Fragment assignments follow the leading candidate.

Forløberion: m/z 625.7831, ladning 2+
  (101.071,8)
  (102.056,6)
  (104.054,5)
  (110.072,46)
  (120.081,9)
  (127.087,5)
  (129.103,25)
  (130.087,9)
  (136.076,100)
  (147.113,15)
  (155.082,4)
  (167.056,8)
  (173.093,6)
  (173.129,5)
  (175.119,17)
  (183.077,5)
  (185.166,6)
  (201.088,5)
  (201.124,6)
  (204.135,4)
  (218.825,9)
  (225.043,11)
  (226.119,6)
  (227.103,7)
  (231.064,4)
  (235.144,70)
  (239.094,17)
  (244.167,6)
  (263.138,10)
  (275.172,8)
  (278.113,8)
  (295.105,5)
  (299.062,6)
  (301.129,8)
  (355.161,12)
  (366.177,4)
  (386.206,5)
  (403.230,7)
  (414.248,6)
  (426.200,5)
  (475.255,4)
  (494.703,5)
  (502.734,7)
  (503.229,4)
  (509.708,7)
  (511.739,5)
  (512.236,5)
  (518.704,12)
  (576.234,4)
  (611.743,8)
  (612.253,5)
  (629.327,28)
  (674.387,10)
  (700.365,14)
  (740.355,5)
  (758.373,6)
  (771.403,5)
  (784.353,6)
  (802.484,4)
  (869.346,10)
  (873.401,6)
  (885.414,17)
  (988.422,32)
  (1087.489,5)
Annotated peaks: y1 at 147.113, y2 at 204.135, y3 at 275.172, y4 at 403.230, y6 at 629.327, y7 at 758.373, y8 at 873.401, y9 at 988.422, y10 at 1087.489, b2 at 263.138, y1-18 at 129.103, y1-17 at 130.087, y4-17 at 386.206, y7-18 at 740.355, a2 at 235.144, int EP at 227.103, int PEQ at 355.161, int PEQA at 426.200, immonium Q at 101.071, immonium E at 102.056, immonium Y at 136.076
Call: YVDDEPEQAGK (confident, 99%)
Precursor mass error: +4.3 ppm
Explained intensity: 52%
Measured neutral mass: 1249.552 Da
Residues the ladder does not order: P6-E7

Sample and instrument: The proteins were cleaved with trypsin. Measurements were performed with Q Exactive as the instrument.